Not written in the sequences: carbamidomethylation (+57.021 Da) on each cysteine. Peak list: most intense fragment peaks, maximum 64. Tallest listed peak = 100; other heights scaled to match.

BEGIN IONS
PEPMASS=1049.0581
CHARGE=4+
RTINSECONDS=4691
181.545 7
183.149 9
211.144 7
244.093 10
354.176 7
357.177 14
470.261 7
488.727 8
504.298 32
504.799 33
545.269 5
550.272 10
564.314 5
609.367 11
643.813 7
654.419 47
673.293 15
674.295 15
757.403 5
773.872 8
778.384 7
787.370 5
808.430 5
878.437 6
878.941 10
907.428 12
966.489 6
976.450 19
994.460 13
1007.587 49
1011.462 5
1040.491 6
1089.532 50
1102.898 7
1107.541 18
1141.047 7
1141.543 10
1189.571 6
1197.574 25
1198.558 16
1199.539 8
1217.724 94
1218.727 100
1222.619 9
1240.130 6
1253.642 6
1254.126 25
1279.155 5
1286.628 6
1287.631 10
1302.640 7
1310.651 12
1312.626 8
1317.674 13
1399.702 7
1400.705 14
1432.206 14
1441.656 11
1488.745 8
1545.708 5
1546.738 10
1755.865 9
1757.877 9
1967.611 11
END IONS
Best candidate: NAQHVEVESIPLPDM(ox)PHAPSN(deam)ILIQDIPLPGAQPPSILK (prob. 45%)
Precursor neutral mass: 4192.203 Da
Peak identities: 1218.727: y12+ isotope; 1217.724: y12+; 1089.532: b10-H2O+; 1007.587: y10+; 654.419: y6+; 504.799: y10++ isotope; 504.298: y10++; 1254.126: b23++; 1197.574: b22++; 976.450: b9-H2O+; 1107.541: b10+; 1432.206: b26++; 357.177: internal IQD; 1317.674: b12+; 994.460: b9+; 1310.651: b24++; 907.428: b8+; 609.367: y12++; 550.272: b5+; 244.093: internal QD; 183.149: internal IP-CO; 1488.745: b27++; 488.727: b9-H2O++; 211.144: internal IP; 778.384: b7+; 470.261: internal LIQD; 354.176: internal PGAQ; 545.269: b10-H2O++; 564.314: internal PLPGAQ

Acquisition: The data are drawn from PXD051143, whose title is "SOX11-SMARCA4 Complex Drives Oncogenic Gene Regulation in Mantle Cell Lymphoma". This sample is of Homo sapiens origin. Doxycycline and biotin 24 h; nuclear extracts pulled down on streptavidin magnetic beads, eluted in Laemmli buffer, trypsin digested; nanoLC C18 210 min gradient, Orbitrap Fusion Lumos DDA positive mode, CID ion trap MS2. The sample: strain: JVM2; material: nuclear protein extract; genotype: BioID2 only (control); treatment: doxycycline 0.1 ug/mL and biotin 50 uM; time: 24 h; extract: streptavidin pull-down of biotinylated proteins. The protease here was trypsin. Acquired on Orbitrap Fusion Lumos with HCD.